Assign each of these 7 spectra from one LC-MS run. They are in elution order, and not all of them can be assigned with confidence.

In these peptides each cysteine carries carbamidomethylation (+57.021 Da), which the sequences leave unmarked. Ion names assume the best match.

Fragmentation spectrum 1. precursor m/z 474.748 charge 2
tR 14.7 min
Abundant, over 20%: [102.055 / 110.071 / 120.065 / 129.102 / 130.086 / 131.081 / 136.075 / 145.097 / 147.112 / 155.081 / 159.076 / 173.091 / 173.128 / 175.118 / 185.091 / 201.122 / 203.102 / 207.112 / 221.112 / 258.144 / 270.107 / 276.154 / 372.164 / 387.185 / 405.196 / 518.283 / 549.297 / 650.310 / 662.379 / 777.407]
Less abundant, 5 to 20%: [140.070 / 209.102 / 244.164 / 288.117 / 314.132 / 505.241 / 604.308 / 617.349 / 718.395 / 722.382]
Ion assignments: y1+ (147.11); y2+ (276.15); y3+ (405.20); y4+ (518.28); y5+ (617.35); y6+ (718.40); y1-H2O+ (129.10); y1-NH3+ (130.09); y2-H2O+ (258.14); y3-H2O+ (387.19); b3-H2O+ (314.13); a1+ (102.06); a2+ (203.10)
Match: ETTVIEEK (secure, 98%)
Elemental formula: C40H69N9O17
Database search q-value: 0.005
Protein: Trichohyalin-like isoform X1 (LOC116302387, A0A6P8IMB6)
Measured neutral mass: 947.481 Da

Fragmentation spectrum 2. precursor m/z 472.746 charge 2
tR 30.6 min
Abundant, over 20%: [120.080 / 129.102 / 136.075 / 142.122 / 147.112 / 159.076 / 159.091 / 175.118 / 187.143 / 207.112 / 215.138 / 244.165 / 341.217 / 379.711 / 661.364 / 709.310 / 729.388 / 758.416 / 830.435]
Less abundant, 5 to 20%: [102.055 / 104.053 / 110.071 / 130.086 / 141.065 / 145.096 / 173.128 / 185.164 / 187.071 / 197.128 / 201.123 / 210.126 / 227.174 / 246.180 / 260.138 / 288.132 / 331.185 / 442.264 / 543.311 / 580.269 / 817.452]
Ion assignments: y1+ (175.12); y5+ (661.36); y5++ (331.19); y6+ (758.42); y6++ (379.71); b2+ (187.07); a2+ (159.08); immonium E (102.06); immonium F (120.08)
Match: GEPPEFIR (uncertain, 45%); alternatively anything else (uncertain, 55%)
Measured neutral mass: 943.477 Da

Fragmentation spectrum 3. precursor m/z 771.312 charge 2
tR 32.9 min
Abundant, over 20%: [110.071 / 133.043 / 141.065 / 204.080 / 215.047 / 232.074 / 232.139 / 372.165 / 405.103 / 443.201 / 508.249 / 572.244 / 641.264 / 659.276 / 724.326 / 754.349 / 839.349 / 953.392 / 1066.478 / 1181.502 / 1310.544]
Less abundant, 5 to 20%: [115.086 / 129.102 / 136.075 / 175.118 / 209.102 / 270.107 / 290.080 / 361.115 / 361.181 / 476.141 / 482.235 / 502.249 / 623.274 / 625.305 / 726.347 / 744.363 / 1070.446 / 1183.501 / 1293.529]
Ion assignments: no assignments
Match: unknown
Measured neutral mass: 1540.609 Da

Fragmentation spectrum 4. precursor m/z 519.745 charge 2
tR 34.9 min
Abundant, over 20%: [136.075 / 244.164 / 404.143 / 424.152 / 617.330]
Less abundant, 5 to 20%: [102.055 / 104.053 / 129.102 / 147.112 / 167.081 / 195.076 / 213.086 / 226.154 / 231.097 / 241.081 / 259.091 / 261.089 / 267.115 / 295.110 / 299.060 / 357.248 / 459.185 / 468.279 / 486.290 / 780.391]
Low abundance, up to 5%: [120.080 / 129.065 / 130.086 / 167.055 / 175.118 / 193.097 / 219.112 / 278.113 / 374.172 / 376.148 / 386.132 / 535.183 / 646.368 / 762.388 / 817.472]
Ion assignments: y1+ (175.12); y5+ (617.33); y6+ (780.39); b2+ (259.09); y6-H2O+ (762.39); b2-H2O+ (241.08); b3-H2O+ (404.14); a1+ (102.06); a2+ (231.10); immonium F (120.08); immonium Y (136.08)
Match: EEYPTFPR (outside chance, 20%); alternatively EEFSERNK (outside chance, 10%); alternatively anything else (favoured, 70%)
More than one sequence is compatible with the scan.
Measured neutral mass: 1037.475 Da

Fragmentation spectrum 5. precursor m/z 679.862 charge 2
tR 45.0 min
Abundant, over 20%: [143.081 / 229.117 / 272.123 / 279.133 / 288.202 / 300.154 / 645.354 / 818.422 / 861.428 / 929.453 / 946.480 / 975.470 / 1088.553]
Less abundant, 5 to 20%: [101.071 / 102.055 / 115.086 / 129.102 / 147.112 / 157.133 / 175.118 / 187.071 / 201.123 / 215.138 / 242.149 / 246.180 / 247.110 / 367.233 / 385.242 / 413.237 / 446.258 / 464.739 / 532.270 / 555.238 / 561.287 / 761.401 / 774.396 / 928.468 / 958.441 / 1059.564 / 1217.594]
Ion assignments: no assignments
Match: unknown
Measured neutral mass: 1357.709 Da
Several fragments fit a peptide of similar m/z: AAELNSELEDLR/2 at m/z 680.34, with b2+ (143.08); y1+ (175.12); b3+ (272.12); y2+ (288.20); y4+ (532.27); y5+ (645.35); y6+ (774.40); y7+ (861.43); y8+ (975.47); y9+ (1088.55); y10+ (1217.59)

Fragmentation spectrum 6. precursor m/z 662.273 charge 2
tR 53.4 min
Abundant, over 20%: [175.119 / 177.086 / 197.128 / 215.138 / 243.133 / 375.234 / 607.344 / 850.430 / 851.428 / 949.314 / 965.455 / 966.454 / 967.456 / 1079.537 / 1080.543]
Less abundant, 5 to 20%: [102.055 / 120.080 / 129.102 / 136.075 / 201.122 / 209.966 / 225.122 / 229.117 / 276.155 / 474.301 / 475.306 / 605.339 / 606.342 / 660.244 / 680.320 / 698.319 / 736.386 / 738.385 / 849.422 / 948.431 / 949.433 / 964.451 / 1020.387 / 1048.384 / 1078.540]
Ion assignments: no assignments
Match: unknown
Measured neutral mass: 1322.531 Da

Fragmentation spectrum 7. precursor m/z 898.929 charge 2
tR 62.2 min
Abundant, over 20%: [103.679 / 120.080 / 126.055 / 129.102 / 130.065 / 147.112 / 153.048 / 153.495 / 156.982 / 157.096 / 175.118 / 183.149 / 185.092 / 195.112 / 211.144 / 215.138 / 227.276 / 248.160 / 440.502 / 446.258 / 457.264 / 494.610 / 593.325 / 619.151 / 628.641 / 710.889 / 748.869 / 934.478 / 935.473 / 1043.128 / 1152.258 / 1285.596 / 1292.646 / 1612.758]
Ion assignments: no assignments
Match: not identified
Measured neutral mass: 1795.843 Da

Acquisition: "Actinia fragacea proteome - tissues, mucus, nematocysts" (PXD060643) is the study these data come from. Material from Actinia fragacea was analysed. The sample: extract: SDT buffer protein extract, trypsin digest. Digest: trypsin. Data were collected on Q Exactive HF.